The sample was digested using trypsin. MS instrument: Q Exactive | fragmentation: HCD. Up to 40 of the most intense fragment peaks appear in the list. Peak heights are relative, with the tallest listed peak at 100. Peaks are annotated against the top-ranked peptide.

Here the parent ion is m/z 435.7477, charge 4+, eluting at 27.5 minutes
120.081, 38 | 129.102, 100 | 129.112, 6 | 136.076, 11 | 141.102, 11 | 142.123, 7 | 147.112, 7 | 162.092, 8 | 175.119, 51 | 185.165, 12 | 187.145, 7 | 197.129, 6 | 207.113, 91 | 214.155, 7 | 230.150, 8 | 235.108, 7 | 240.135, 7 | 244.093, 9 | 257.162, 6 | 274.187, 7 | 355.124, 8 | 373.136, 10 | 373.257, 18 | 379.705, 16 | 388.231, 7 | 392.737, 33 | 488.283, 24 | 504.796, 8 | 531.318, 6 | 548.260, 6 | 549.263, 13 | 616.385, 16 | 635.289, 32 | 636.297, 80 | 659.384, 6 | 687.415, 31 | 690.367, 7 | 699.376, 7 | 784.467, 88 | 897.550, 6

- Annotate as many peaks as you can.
  175.12	y1
274.19	y2
373.26	y3
488.28	y4
616.39	y5
687.42	y6
784.47	y7
392.74	y7^2
897.55	y8
699.38	y12^2
257.16	y2-17
504.80	y9-17^2
690.37	y12-18^2
197.13	b2-18
187.15	a2
355.12	internal QED-18
373.14	internal QED
129.11	immonium R

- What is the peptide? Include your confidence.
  {"LTKQEDQLPAKDVVR": 0.99}

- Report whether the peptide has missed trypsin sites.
  2, located after K3 and K11.

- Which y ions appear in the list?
  y1, y2, y3, y4, y5, y6, y7, y8 and y12.

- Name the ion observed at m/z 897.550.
  It is y8 at m/z 897.550: the last 8 residues (LPAKDVVR), charge 1+.